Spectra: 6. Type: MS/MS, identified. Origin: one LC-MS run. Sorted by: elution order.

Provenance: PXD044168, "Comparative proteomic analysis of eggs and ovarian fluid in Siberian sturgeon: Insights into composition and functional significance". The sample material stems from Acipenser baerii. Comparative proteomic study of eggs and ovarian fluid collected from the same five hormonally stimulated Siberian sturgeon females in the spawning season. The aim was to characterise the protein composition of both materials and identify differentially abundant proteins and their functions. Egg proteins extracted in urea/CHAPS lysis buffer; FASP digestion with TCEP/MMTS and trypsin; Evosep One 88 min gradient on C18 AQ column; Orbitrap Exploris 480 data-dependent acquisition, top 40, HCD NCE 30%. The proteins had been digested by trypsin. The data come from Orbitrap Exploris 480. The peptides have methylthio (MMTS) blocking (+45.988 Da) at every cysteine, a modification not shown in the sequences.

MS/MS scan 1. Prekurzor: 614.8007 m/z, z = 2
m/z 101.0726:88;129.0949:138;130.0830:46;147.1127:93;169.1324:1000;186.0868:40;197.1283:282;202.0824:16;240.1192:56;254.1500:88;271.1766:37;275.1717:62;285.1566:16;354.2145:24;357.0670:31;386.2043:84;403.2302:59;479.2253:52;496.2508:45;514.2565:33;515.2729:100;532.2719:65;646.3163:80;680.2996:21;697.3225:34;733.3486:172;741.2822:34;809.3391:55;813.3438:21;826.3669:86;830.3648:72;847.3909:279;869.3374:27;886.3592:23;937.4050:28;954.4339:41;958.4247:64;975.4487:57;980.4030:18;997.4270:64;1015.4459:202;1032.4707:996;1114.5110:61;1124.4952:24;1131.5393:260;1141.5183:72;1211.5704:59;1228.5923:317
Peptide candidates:
1. PVGQNSNEQQK: 99%
Chemical formula: C49H81N17O20 | Monoisotopic mass: 1227.5844 Da
Ion assignments:
147.1127 y1
275.1717 y2
403.2302 y3
532.2719 y4
646.3163 y5
733.3486 y6
847.3909 y7
975.4487 y8
1032.4707 y9
1131.5393 y10
197.1283 b2
254.1500 b3
496.2508 b5
697.3225 b7
826.3669 b8
954.4339 b9
386.2043 y3-NH3
514.2565 y4-H2O
830.3648 y7-NH3
958.4247 y8-NH3
1015.4459 y9-NH3
1114.5110 y10-NH3
479.2253 b5-NH3
680.2996 b7-NH3
809.3391 b8-NH3
937.4050 b9-NH3
169.1324 a2
1228.5923 parent
186.0868 internal-GQ
202.0824 internal-NS
285.1566 internal-VGQ

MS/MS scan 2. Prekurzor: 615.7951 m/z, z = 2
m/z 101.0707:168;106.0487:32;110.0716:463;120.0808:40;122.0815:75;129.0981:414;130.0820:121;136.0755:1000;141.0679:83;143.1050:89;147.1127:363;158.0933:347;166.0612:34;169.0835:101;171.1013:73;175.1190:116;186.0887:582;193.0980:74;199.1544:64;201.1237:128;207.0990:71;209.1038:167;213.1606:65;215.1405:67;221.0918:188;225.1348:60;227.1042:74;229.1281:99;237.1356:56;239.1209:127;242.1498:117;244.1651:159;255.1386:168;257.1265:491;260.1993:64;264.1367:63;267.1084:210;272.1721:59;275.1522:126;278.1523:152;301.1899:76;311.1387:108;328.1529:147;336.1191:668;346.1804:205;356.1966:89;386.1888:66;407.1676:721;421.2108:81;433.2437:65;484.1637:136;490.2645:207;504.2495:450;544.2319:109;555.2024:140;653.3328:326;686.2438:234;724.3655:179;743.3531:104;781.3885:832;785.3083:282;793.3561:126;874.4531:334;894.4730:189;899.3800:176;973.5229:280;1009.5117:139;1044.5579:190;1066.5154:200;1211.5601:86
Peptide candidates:
1. YGDLGAYGSAQK isolated at M+1: 99%
Chemical formula: C54H80N14O19 | Monoisotopic mass: 1228.5724 Da
Ion assignments:
147.1127 y1
433.2437 y4
490.2645 y5
653.3328 y6
724.3655 y7
781.3885 y8
894.4730 y9
1009.5117 y10
1066.5154 y11
221.0918 b2
336.1191 b3
193.0980 a2
242.1498 internal-LGA
101.0707 imm Q
136.0755 imm Y

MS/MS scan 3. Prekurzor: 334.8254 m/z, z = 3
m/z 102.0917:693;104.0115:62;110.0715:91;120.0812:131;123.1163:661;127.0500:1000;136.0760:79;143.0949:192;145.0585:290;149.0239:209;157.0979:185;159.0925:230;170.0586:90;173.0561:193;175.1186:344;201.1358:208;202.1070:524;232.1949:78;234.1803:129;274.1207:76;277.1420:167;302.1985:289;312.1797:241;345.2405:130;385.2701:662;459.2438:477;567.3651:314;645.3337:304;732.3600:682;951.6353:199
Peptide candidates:
1. GDPSWFHR isolated at M+1: 99%
Chemical formula: C46H60N14O12 | Monoisotopic mass: 1000.4515 Da
Ion assignments:
175.1186 y1
312.1797 y2
459.2438 y3
645.3337 y4
732.3600 y5
277.1420 y6+++
173.0561 b2
145.0585 a2
110.0715 imm H
120.0812 imm F
159.0925 imm W

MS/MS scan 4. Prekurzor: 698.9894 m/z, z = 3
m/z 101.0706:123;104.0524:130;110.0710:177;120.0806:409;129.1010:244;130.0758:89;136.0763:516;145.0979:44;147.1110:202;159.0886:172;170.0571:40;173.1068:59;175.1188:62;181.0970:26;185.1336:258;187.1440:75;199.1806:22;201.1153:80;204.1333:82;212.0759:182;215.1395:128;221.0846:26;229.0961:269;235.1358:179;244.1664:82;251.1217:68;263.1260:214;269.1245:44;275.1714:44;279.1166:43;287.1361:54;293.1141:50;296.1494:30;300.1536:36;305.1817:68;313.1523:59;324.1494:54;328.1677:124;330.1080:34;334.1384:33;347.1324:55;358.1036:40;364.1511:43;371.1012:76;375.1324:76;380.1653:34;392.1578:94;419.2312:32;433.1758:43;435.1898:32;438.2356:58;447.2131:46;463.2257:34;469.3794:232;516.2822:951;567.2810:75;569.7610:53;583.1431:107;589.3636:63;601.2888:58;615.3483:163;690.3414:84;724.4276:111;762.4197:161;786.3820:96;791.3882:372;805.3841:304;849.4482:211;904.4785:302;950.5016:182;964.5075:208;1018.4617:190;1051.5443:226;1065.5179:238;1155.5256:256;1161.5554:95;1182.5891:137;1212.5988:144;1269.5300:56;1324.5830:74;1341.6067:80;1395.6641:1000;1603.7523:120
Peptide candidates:
1. NNYVYVWHTMGQYYQK isolated at M+1: 99%
Chemical formula: C98H132N24O26S | Monoisotopic mass: 2092.9465 Da
Ion assignments:
147.1110 y1
275.1714 y2
438.2356 y3
601.2888 y4
786.3820 y6
1018.4617 y8
1155.5256 y9
1341.6067 y10
1603.7523 y12
229.0961 b2
392.1578 b3
129.1010 y1-H2O
569.7610 y9-NH3++
1324.5830 y10-NH3
375.1324 b3-NH3
101.0706 imm Q
104.0524 imm M
110.0710 imm H
136.0763 imm Y

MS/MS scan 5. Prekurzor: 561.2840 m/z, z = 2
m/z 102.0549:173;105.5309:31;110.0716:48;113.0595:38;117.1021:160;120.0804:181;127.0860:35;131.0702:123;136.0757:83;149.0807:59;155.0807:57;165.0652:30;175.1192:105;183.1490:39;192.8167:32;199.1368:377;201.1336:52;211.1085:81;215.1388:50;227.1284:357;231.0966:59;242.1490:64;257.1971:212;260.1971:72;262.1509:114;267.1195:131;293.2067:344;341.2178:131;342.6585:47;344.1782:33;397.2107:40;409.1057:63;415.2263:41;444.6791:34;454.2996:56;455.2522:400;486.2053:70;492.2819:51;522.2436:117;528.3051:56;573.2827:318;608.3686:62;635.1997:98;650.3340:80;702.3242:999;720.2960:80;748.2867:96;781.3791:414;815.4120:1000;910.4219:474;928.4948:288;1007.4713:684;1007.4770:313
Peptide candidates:
1. IPEMQCLLK isolated at M+1: 99%
Chemical formula: C48H85N11O13S3 | Monoisotopic mass: 1119.5490 Da
Ion assignments:
260.1971 y2
650.3340 y5
781.3791 y6
910.4219 y7
1007.4713 y8
748.2867 b6
183.1490 a2
409.1057 internal-MQC
486.2053 internal-PEMQ
635.1997 internal-PEMQC
102.0549 imm E

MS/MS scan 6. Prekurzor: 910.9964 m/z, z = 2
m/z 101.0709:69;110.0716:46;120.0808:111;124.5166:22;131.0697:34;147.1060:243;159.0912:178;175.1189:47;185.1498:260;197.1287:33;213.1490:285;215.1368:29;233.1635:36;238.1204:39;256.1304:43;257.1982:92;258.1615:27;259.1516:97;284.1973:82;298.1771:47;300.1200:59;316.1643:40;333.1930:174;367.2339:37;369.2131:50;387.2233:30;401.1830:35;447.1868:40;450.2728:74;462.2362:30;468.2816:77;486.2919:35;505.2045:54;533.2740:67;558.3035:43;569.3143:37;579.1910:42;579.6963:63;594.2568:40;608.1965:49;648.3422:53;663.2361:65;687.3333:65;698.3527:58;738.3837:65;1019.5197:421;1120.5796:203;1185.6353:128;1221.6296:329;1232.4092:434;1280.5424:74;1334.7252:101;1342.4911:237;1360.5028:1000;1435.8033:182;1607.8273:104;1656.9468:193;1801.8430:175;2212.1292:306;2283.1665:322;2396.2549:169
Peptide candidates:
1. IVATTLTTPELFAEWK isolated at M+1: 99%
Chemical formula: C86H134N18O25 | Monoisotopic mass: 1818.9768 Da
Ion assignments:
333.1930 y2
462.2362 y3
533.2740 y4
1019.5197 y8
1120.5796 y9
1221.6296 y10
1334.7252 y11
1607.8273 y14
284.1973 b3
486.2919 b5
316.1643 y2-NH3
367.2339 b4-H2O
468.2816 b5-H2O
387.2233 internal-ATTL
687.3333 internal-PELFAE
120.0808 imm F
159.0912 imm W